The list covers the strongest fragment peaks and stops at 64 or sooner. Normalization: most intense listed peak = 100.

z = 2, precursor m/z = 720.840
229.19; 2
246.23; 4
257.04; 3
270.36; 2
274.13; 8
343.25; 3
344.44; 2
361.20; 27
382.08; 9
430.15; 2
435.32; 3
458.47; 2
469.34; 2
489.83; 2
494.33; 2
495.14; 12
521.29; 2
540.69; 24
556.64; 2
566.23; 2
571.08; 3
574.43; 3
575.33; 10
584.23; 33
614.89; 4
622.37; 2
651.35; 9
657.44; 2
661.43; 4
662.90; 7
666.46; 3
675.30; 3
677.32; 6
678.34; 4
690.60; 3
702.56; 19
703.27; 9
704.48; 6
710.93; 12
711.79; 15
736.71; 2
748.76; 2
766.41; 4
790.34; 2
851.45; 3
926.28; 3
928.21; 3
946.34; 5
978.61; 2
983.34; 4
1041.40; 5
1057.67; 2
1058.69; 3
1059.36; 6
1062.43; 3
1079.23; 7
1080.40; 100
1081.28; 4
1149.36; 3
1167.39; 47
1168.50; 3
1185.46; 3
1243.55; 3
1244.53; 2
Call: C(cam)LSPGC(cam)DGVLGSGR(+6)
Estimated probability: 99%
Formula: C50[13C]6H95N19O21S2 | Theoretical neutral mass: 1439.6593 Da | Explained intensity: 70% | Protein: ADAMTS-like protein 4 (Adamtsl4, Q80T21) | Protein positions: 420-433 | Species: Mus musculus | Measured neutral mass: 1439.665 Da | Order not fixed by the main ion series: C1-L2, G8-V9, G11-R14
What each peak is:
mz,ion
1080.40,y11
1167.39,y12
584.23,y12++
361.20,b3
540.69,y11++
711.79,prec-H2O++
495.14,y5
575.33,y12-H2O++
382.08,y4
651.35,y7
274.13,b2
1059.36,b10
946.34,b9
1041.40,b10-H2O
766.41,y8
983.34,y10
1081.28,y11 13C
1185.46,b12-H2O
926.28,y9
928.21,b9-H2O
1149.36,y12-H2O
1062.43,y11-H2O
675.30,b6
1168.50,y12 13C
790.34,b7

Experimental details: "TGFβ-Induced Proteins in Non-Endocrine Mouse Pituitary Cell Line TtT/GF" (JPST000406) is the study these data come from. The material is from Mus musculus. The enzyme used for digestion was trypsin. Run on LTQ Orbitrap. Fragment m/z values are accurate only to about 0.5.